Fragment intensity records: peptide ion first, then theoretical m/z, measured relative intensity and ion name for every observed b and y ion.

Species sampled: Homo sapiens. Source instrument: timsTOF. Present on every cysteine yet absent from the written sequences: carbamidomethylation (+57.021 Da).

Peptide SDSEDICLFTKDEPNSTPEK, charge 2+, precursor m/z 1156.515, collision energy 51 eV
373.208 52 y3
474.256 49 y4
534.168 100 b5
675.331 16 y6
772.384 36 y7
901.426 56 y8
1016.453 60 y9
1168.483 44 b10
1245.596 96 y11

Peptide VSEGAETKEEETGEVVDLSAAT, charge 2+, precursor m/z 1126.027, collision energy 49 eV
316.150 46 b3
349.172 39 y4
444.209 100 b5
573.251 7 b6
577.283 51 y6
775.420 49 y8
1060.479 14 b10
1189.522 48 b11
1476.634 7 b14
1674.771 24 b16

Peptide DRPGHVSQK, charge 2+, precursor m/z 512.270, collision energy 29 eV
272.135 50 b2
275.171 48 y2
362.203 30 y3
426.210 34 b4
461.272 39 y4
563.268 41 b5
598.331 41 y5
655.352 53 y6
662.337 49 b6
749.369 32 b7
752.405 100 y7
877.427 42 b8

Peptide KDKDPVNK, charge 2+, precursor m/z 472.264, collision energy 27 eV
457.277 100 y4
487.251 66 b4
572.304 81 y5
584.304 74 b5
683.372 93 b6
700.399 30 y6
797.415 51 b7
815.426 37 y7

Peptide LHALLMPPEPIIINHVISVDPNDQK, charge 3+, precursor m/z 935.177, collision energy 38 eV
251.150 29 b2
275.171 44 y2
322.187 28 b3
390.198 51 y3
435.271 38 b4
548.355 62 b5
601.294 51 y5
626.320 46 y11(2+)
679.396 94 b6
716.321 33 y6
776.449 14 b7
815.389 7 y7
895.013 69 b16(2+)
1014.542 40 y18(2+)
1015.505 48 y9
1063.068 100 y19(2+)
1102.119 55 b20(2+)
1128.588 31 y20(2+)
1185.130 50 y21(2+)
1277.191 46 y23(2+)

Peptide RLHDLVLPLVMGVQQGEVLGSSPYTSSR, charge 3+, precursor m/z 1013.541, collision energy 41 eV
407.251 34 b3
472.787 46 b8(2+)
529.329 100 b9(2+)
578.864 53 b10(2+)
613.294 43 y5
635.362 46 b5
644.384 47 b11(2+)
672.895 65 b12(2+)
710.347 37 y6
722.429 44 b13(2+)
734.357 42 y14(2+)
734.431 22 b6
786.458 42 b14(2+)
797.379 29 y7
798.387 34 y15(2+)
847.515 13 b7
850.487 56 b15(2+)
884.411 23 y8
941.432 31 y9
943.519 6 b17(2+)
993.054 58 b18(2+)
1049.596 35 b19(2+)
1054.516 25 y10
1057.652 46 b9
1078.106 47 b20(2+)
1096.554 54 y21(2+)
1153.585 15 y11
1156.720 40 b10
1165.138 31 b22(2+)
1282.627 13 y12
1287.761 11 b11
1339.649 33 y13

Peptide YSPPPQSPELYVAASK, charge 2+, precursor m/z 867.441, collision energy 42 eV
234.145 61 y2
305.182 89 y3
376.219 100 y4
475.287 73 y5
638.351 22 y6
757.352 82 b7
977.530 8 y9
1064.562 21 y10
1289.674 33 y12
1483.779 34 y14

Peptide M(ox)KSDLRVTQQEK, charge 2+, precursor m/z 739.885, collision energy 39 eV
404.214 100 y3
478.197 9 b4
591.281 47 b5
888.490 74 y7
1001.574 45 y8
1075.556 25 b9
1116.601 56 y9
1203.615 50 b10
1331.728 44 y11
1332.658 52 b11

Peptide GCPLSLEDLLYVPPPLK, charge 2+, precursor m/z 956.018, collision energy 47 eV
454.302 89 y4
551.355 100 y5
628.312 45 b6
757.355 65 b7
926.571 37 y8
1039.655 43 y9
1154.682 30 y10
1396.809 40 y12

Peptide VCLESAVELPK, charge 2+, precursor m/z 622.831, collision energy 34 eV
244.166 52 y2
260.106 100 b2
357.250 67 y3
373.190 83 b3
486.292 79 y4
502.233 80 b4
585.361 75 y5
656.398 71 y6
660.302 75 b6
743.430 100 y7
759.371 38 b7
872.472 26 y8
985.556 74 y9

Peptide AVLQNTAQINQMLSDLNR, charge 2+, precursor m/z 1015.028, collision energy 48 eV
284.197 63 b3
402.246 29 y3
517.273 41 y4
526.298 51 b5
604.305 89 y5
627.346 41 b6
698.383 50 b7
717.389 33 y6
826.442 55 b8
848.429 50 y7
939.526 39 b9
976.488 8 y8
1053.569 25 b10
1090.531 41 y9
1203.615 8 y10
1312.668 24 b12
1331.674 8 y11
1402.711 100 y12
1503.758 21 y13

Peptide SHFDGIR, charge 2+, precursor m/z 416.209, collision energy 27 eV
225.098 64 b2
288.203 58 y2
345.224 90 y3
372.167 24 b3
460.251 62 y4
487.194 29 b4
607.320 100 y5
657.299 11 b6
744.379 9 y6

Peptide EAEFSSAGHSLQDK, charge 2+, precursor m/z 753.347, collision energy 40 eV
330.130 82 b3
390.198 45 y3
503.282 31 y4
590.314 100 y5
722.299 53 b7
727.373 60 y6
784.395 47 y7
855.432 41 y8
916.380 40 b9
942.464 49 y9
1003.412 64 b10
1029.496 72 y10
1176.564 40 y11
1359.581 6 b13

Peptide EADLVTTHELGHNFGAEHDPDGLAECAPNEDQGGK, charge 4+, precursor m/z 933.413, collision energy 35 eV
316.114 100 b3
458.212 20 y9(2+)
633.284 64 y6
709.339 92 b13(2+)
747.327 66 y7
829.360 77 y16(2+)
844.380 89 y8
915.417 62 y9
1075.447 63 y10
1214.509 67 y23(2+)